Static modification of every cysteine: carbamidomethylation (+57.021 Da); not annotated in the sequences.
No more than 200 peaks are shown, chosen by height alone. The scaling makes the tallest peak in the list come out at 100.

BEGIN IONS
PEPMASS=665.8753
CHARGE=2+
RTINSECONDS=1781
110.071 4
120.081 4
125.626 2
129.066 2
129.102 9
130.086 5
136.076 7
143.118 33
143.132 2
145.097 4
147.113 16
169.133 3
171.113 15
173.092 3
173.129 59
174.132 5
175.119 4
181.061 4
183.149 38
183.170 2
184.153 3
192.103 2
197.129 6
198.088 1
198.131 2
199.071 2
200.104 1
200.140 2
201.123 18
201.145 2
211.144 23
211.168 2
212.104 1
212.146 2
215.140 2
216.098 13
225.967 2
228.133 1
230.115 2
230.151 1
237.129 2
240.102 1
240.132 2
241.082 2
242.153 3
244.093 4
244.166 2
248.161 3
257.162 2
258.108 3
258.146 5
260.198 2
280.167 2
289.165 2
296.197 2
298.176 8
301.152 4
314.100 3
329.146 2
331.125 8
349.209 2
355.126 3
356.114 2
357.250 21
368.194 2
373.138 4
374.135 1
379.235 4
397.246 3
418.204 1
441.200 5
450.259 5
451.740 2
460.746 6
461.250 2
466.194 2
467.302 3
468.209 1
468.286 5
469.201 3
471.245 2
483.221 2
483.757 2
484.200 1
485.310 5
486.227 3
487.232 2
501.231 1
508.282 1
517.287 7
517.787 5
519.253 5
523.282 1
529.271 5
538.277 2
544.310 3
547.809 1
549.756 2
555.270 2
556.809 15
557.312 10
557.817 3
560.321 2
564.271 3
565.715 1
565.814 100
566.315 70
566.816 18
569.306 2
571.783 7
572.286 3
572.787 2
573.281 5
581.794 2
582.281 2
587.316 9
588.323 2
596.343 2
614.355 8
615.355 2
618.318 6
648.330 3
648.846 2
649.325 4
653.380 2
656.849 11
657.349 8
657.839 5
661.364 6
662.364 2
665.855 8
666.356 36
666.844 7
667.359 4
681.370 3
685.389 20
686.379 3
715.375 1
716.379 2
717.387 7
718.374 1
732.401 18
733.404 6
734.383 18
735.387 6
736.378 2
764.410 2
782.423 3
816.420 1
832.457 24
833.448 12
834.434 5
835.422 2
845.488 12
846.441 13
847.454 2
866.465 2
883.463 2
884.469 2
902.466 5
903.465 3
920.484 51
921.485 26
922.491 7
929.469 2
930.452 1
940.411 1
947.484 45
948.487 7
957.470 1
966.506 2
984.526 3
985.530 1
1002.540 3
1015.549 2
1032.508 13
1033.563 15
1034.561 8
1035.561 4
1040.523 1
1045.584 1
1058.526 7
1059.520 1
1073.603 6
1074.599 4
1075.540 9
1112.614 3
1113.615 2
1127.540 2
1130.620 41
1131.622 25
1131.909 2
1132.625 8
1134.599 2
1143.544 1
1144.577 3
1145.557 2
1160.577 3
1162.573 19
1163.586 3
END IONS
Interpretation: TVPLSVFHTTTK
Probability: 99%
PTMs: none; Calculated monoisotopic mass: 1329.7293 Da; Precursor error: +5.1 ppm; Cleavages seen: 10 of 11; Residues whose order the peaks leave open: T1-V2
Peak identities: 147.113 is y1 +K | 248.161 is y2 +T | 349.209 is y3 +T | 450.259 is y4 +T | 587.316 is y5 +H | 734.383 is y6 +F | 833.448 is y7 +V | 920.484 is y8 +S | 460.746 is y8++ | 1033.563 is y9 +L | 517.287 is y9++ | 1130.620 is y10 +P | 565.814 is y10++ | 201.123 is b2 +TV | 298.176 is b3 +P | 129.102 is y1-H2O | 130.086 is y1-NH3 | 230.151 is y2-H2O | 569.306 is y5-H2O | 716.379 is y6-H2O | 816.420 is y7-NH3 | 902.466 is y8-H2O | 451.740 is y8-H2O++ | 1015.549 is y9-H2O | 508.282 is y9-H2O++ | 1112.614 is y10-H2O | 556.809 is y10-H2O++ | 280.167 is b3-H2O | 173.129 is a2 | 169.133 is internal VP-CO | 183.149 is internal PL-CO | 197.129 is internal VP | 211.144 is internal PL | 397.246 is internal VPLS | 487.232 is internal FHTT | 544.310 is internal PLSVF | 681.370 is internal PLSVFH | 110.071 is immonium H | 120.081 is immonium F | 174.132 is a2 isotope | 184.153 is internal PL-CO isotope | 198.131 is internal VP isotope | 212.146 is internal PL isotope | 461.250 is y8++ isotope | 517.787 is y9++ isotope | 557.312 is y10-H2O++ isotope | 557.817 is y10-H2O++ 2nd isotope | 566.315 is y10++ isotope | 566.816 is y10++ 2nd isotope | 588.323 is y5 isotope | 735.387 is y6 isotope | 903.465 is y8-H2O isotope | 921.485 is y8 isotope | 922.491 is y8 2nd isotope | 1034.561 is y9 isotope | 1035.561 is y9 2nd isotope | 1113.615 is y10-H2O isotope | 1131.622 is y10 isotope | 1132.625 is y10 2nd isotope

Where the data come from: Organism: Scophthalmus maximus. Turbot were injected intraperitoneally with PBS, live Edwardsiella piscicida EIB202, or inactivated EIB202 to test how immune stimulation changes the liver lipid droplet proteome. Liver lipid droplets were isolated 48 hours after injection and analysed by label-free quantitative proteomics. Sample details: material: liver lipid droplets; time: 48 hours post-injection; treatment: PBS injection (control). Proteins were digested with trypsin. The peptide ions were fragmented by HCD; the mass spectrometer was Q Exactive HF.